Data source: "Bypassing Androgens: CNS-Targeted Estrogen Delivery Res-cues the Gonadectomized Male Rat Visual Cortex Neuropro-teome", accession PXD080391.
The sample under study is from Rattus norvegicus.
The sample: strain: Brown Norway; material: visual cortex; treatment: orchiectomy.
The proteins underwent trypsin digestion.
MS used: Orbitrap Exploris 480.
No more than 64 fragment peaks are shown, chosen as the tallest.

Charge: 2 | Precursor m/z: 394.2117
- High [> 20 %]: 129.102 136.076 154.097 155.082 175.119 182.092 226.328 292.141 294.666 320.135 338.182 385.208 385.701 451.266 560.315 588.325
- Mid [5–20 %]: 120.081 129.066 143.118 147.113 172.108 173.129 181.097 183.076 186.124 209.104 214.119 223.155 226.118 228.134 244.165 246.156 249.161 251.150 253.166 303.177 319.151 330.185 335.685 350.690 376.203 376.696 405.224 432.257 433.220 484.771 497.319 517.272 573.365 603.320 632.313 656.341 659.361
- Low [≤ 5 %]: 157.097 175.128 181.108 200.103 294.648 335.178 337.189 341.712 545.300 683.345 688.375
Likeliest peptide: QAERGAR
Assignment confidence: 95%
Lower-ranked matches: none close
Modified residues: none; Formula: C30H54N14O11; Mass error: -1.0 ppm; Share of listed intensity explained: 37%; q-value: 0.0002; Species: Rattus norvegicus
Ion assignments:
172.108 a(2)
175.119 y(1)
182.092 b(2)-H2O
183.076 b(2)-NH3
200.103 b(2)
246.156 y(2)
294.666 y(5)(2+)
303.177 y(3)
330.185 y(6)(2+)
385.208 precursor-H2O(2+)
385.701 precursor-NH3(2+)
588.325 y(5)
659.361 y(6)